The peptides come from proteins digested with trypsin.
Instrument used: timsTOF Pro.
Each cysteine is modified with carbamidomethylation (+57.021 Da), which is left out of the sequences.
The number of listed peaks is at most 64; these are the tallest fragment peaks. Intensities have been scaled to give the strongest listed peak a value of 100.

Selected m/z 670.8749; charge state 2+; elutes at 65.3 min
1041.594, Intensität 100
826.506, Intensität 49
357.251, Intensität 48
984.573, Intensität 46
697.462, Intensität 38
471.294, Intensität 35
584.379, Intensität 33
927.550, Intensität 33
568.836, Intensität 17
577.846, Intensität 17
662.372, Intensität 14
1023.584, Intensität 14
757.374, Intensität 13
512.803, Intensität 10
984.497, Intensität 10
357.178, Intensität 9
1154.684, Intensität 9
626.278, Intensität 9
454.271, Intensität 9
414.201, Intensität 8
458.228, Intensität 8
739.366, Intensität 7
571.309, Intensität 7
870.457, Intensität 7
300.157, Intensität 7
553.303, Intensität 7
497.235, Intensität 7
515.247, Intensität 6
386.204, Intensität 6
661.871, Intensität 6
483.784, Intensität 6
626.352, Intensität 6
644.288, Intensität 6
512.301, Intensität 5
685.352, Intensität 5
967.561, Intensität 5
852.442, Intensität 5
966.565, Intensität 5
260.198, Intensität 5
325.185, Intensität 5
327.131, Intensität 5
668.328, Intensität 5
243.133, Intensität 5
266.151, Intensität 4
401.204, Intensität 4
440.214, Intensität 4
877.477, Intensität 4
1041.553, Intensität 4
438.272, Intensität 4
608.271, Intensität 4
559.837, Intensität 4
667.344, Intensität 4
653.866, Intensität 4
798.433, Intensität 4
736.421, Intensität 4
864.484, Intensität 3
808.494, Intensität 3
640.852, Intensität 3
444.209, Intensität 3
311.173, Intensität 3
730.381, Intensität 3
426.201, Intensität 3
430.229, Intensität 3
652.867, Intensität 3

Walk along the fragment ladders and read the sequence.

Since the precursor at m/z 670.8749 has charge 2+, its neutral mass is 1339.735 Da.

The y ions, taken from the C-terminus, build up from water plus a proton (19.018):
y2 260.198: +241.180 = a gap consistent with K + L/I
y3 357.251: +97.053 = P
y4 471.294: +114.043 = N
y5 584.379: +113.085 = L/I
y6 697.462: +113.083 = L/I
y7 826.506: +129.044 = E
y8 927.550: +101.044 = T
y9 984.573: +57.023 = G
y10 1041.594: +57.021 = G
y11 1154.684: +113.090 = L/I
From the last y ion to the whole peptide (MH+): 186.06 = a gap consistent with A + D, or E + G

The b series goes from the N-terminus, and its starting value is a proton (1.007):
b ion 300.157: +299.150 = a gap consistent with L/I + W
b ion 357.178: +57.021 = G
b ion 414.201: +57.023 = G
b ion 515.247: +101.046 = T
b ion 644.288: +129.041 = E
b ion 757.374: +113.086 = L/I
b ion 870.457: +113.083 = L/I
b ion 984.497: +114.040 = N
From the last b ion to the whole peptide (MH+ - H2O): 338.23 = an unresolved gap

Result: <186.06>LGGTELLNP<241.180>, incomplete where a mass is shown. Read L as L or I.

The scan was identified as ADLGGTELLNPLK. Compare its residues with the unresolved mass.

AD weighs 186.064, for the gap of 186.06.
LK weighs 241.179, for the gap of 241.180.
Calculated mass 1339.735 Da; observed 1339.735 Da.

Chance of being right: 99%
What each peak is: int. EL = 243.13, y_2 = 260.20, b_3 = 300.16, int. LNP = 325.19, b_4 = 357.18, y_3 = 357.25, a_5 = 386.20, int. GTEL = 401.20, b_5 = 414.20, int. LLNP = 438.27, y_4-NH3 = 454.27, y_4 = 471.29, y_9-H2O²⁺ = 483.78, b_6-H2O = 497.24, y_10-H2O²⁺ = 512.30, b_6 = 515.25, y_11-H2O²⁺ = 568.84, y_11²⁺ = 577.85, y_5 = 584.38, b_7-H2O = 626.28, y_12-H2O²⁺ = 626.35, b_7 = 644.29, precursor-H2O²⁺ = 661.87, y_6 = 697.46, b_8-H2O = 739.37, b_8 = 757.37, y_7-H2O = 808.49, y_7 = 826.51, b_9-H2O = 852.44, b_9 = 870.46, y_8 = 927.55, y_9-H2O = 966.57, y_9-H2O 13C = 967.56, b_10 = 984.50, y_9 = 984.57, y_10-H2O = 1023.58, y_10 = 1041.59, y_11 = 1154.68